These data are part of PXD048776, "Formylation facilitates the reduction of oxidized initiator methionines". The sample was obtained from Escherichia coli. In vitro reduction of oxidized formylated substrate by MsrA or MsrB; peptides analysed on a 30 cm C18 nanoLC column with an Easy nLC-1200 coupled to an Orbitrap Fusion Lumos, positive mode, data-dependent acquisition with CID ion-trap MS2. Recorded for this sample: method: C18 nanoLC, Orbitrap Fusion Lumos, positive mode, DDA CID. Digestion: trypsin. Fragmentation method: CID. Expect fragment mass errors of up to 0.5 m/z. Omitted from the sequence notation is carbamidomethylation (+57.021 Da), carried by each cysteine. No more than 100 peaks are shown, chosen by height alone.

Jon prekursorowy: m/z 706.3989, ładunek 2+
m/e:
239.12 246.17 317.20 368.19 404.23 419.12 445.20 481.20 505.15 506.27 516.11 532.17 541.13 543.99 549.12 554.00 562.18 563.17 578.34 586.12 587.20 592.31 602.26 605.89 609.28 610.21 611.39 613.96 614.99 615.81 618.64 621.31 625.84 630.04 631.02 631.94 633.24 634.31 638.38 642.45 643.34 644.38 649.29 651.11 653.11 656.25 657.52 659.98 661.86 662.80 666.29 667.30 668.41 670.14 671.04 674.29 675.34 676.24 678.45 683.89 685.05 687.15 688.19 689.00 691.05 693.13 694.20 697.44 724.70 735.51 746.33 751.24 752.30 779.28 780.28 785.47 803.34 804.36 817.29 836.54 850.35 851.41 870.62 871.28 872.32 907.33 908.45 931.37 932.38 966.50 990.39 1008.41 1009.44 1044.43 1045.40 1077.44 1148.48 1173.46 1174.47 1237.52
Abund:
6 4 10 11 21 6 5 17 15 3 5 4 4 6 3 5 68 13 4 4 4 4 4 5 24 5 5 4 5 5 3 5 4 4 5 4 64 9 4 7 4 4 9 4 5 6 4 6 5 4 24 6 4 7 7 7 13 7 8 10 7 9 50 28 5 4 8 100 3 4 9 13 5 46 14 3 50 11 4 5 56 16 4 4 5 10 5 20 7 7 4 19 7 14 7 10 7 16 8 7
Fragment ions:
b2	239.12
y2	246.17
y3 or y7++	317.20
b3	368.19
y4	404.23
b4	481.20
y5	505.15
y5 isotope	506.27
y6	562.18
y6 isotope	563.17
b5-NH3	592.31
b5	609.28
b5 isotope	610.21
y7	633.24
y7 isotope	634.31
a6	638.38
b6-NH3	649.29
b6	666.29
b6 isotope	667.30
precursor-H2O++	697.44
y8	746.33
b7	779.28
b7 isotope	780.28
y9	803.34
y9 isotope	804.36
b8	850.35
b8 isotope	851.41
b9	907.33
b9 isotope	908.45
y10	931.37
y10 isotope	932.38
b10-H2O	990.39
b10	1008.41
b10 isotope	1009.44
y11	1044.43
y11 isotope	1045.40
b11-H2O	1077.44
b12-H2O	1148.48
y12	1173.46
y12 isotope	1174.47
b13	1237.52
Leading candidate: [+26.0157]-VIELQGIAGTSAAR, probable, 90%
Monoisotopic mass: 1410.7831 Da | Precursor error: +0.1 ppm | Protein match: Ribose import binding protein RbsB (rbsB, P02925) | Protein's organism: Escherichia coli | Stretches of unproven order: V1-I2, S11-A12